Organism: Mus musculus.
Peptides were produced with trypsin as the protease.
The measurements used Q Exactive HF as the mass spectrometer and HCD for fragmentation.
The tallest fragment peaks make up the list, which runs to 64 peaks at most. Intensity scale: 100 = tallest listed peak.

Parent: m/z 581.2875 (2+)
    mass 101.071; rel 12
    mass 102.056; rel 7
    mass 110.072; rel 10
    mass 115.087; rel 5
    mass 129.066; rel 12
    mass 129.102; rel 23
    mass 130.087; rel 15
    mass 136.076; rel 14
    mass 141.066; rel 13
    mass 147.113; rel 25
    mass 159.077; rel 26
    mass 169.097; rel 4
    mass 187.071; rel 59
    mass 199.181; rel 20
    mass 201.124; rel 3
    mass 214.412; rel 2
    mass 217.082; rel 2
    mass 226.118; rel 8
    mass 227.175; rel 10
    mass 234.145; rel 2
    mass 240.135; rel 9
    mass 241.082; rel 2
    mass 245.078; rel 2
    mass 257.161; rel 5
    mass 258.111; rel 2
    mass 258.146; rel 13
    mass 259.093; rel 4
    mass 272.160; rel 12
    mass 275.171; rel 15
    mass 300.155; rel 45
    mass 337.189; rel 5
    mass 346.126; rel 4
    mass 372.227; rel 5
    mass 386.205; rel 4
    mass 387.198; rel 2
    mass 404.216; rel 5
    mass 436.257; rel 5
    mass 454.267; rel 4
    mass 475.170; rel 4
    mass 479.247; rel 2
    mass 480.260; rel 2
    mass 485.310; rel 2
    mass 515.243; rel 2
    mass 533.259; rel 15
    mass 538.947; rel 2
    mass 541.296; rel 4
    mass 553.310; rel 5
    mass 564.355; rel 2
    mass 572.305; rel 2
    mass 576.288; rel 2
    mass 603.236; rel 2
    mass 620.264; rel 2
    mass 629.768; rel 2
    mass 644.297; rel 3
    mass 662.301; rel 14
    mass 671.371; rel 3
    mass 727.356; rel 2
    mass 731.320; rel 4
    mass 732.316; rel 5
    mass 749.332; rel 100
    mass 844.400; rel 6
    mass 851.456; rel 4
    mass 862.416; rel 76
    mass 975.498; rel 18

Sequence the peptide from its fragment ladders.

The precursor has m/z 581.2875 and charge 2+, which gives a neutral mass of 1160.560 Da.

Reading from the C-terminal end, the y series starts at water plus a proton (19.018):
y1 147.113: +128.095 = K
y2 275.171: +128.058 = Q
y3 404.216: +129.045 = E
y4 533.259: +129.043 = E
y5 662.301: +129.042 = E
y6 749.332: +87.031 = S
y7 862.416: +113.084 = L/I
y8 975.498: +113.082 = L/I
Whole peptide (MH+) minus the last y ion: 186.07 = a mass that would fit W, or A + D, or E + G

From the N-terminus, the b series, with one proton (1.007) as its origin:
b ion 187.071: +186.064 = a mass that would fit W, or A + D, or E + G
b ion 300.155: +113.084 = L/I

These singly charged ions give only part of the sequence: [186.064]LLSEEEQK. Leu and Ile weigh the same, so both are written L.

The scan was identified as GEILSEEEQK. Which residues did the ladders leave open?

186.064 Da is GE, whose residues add up to 186.064.
Peptide mass: 1160.556 Da (calculated).

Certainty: almost certain, 99%
Peak assignments: y1 +K 147.11, y2 +Q 275.17, y3 +E 404.22, y4 +E 533.26, y5 +E 662.30, y6 +S 749.33, y7 +L 862.42, y8 +I 975.50, b2 +GE 187.07, b3 +I 300.16, y1-H2O 129.10, y1-NH3 130.09, y2-H2O 257.16, y2-NH3 258.15, y3-H2O 386.21, y4-H2O 515.24, y6-H2O 731.32, y7-H2O 844.40, y8-H2O++ 479.25, a2 159.08, a3 272.16, internal IL-CO 199.18, internal LS 201.12, internal SE 217.08, internal IL 227.18, internal EE-H2O 241.08, internal EQ 258.11, internal EE 259.09, internal SEE 346.13, internal SEEE 475.17, Q immonium 101.07, E immonium 102.06